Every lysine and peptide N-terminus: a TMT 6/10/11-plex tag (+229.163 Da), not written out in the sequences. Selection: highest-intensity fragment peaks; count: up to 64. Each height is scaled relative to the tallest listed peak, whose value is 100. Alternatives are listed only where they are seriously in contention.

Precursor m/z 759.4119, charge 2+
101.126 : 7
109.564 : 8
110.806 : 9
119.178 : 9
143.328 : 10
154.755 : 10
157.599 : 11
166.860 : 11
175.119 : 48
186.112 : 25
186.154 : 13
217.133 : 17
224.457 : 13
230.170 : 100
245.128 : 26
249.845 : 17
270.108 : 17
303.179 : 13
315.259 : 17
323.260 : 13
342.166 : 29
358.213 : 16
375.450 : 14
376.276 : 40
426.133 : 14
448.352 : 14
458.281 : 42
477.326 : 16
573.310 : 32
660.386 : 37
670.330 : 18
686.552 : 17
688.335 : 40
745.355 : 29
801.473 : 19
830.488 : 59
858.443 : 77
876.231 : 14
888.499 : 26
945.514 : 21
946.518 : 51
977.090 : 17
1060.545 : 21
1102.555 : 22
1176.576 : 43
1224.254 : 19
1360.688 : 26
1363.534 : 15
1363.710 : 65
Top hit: LDDDGLPFIGAR
Confidence in the match: 99%
Modifications: only the fixed ones
Matched intensity: 47%
Backbone bonds with an ion: 8 of 11
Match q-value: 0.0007
Measured neutral mass: 1516.809 Da
Assigned peaks:
101.126 : 7 ?
109.564 : 8 ?
110.806 : 9 ?
119.178 : 9 ?
143.328 : 10 ?
154.755 : 10 ?
157.599 : 11 ?
166.860 : 11 ?
175.119 : 48 y1
186.112 : 25 ?
186.154 : 13 ?
217.133 : 17 ?
224.457 : 13 ?
230.170 : 100 intact tag
245.128 : 26 ?
249.845 : 17 ?
270.108 : 17 ?
303.179 : 13 y3
315.259 : 17 a1
323.260 : 13 ?
342.166 : 29 ?
358.213 : 16 int(LPF)
375.450 : 14 ?
376.276 : 40 ?
426.133 : 14 ?
448.352 : 14 ?
458.281 : 42 b2
477.326 : 16 ?
573.310 : 32 b3
660.386 : 37 y6
670.330 : 18 b4-H2O
686.552 : 17 ?
688.335 : 40 b4
745.355 : 29 b5
801.473 : 19 ?
830.488 : 59 y8
858.443 : 77 b6
876.231 : 14 ?
888.499 : 26 ?
945.514 : 21 y9
946.518 : 51 ?
977.090 : 17 ?
1060.545 : 21 y10
1102.555 : 22 b8
1176.576 : 43 ?
1224.254 : 19 ?
1360.688 : 26 ?
1363.534 : 15 ?
1363.710 : 65 ?

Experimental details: The sample material stems from Canis lupus familiaris. Sample details: strain: MDCK-II. The protease here was trypsin. For these measurements the instrument was Orbitrap Fusion Lumos.